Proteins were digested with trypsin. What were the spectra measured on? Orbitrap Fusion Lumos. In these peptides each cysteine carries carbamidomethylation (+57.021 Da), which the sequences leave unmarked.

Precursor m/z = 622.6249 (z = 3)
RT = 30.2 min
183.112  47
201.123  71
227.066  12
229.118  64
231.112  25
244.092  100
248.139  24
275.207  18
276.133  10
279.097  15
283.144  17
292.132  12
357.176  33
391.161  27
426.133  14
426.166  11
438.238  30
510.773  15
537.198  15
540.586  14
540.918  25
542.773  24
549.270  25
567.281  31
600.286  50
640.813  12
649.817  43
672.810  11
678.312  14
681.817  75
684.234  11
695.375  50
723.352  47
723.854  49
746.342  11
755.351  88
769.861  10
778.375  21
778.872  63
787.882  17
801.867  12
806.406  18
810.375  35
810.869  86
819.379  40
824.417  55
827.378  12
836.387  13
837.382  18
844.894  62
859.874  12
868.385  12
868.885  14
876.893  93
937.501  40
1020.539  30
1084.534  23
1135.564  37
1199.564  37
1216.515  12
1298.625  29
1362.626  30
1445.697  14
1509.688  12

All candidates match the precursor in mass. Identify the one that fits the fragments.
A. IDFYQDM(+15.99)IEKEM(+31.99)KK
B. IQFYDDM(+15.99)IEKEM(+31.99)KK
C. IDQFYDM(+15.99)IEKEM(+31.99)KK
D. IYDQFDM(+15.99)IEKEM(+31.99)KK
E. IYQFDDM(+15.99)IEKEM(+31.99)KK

C.

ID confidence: 90%
What each peak is: a2 = 201.123, b2 = 229.118, int DQ = 244.092, int QF-CO = 248.139, y2 = 275.207, int QF = 276.133, int YD = 279.097, int M(+31.99)K = 292.132, b3 = 357.176, int DQF = 391.161, int YDM(+15.99) = 426.133, int FYD = 426.166, y3 = 438.238, y8-CH4SO++ = 510.773, y8++ = 542.773, y4-H2O = 549.270, y4 = 567.281, y9++ = 600.286, y10-CH4SO++ = 649.817, y10-H2O++ = 672.810, y10++ = 681.817, y5 = 695.375, y11-CH4SO++ = 723.352, y11-CH4SO++ 13C = 723.854, y11-H2O++ = 746.342, y11++ = 755.351, y6-H2O = 806.406, y12-H2O++ = 810.375, y12-NH3++ = 810.869, y12++ = 819.379, y6 = 824.417, y13-CH4SO++ = 844.894, y13-NH3++ = 868.385, y13-NH3++ 13C = 868.885, y13++ = 876.893, y7 = 937.501, y8-CH4SO = 1020.539, y8 = 1084.534, y9-CH4SO = 1135.564, y9 = 1199.564, y10-CH4SO = 1298.625, y10 = 1362.626, y11-CH4SO = 1445.697, y11 = 1509.688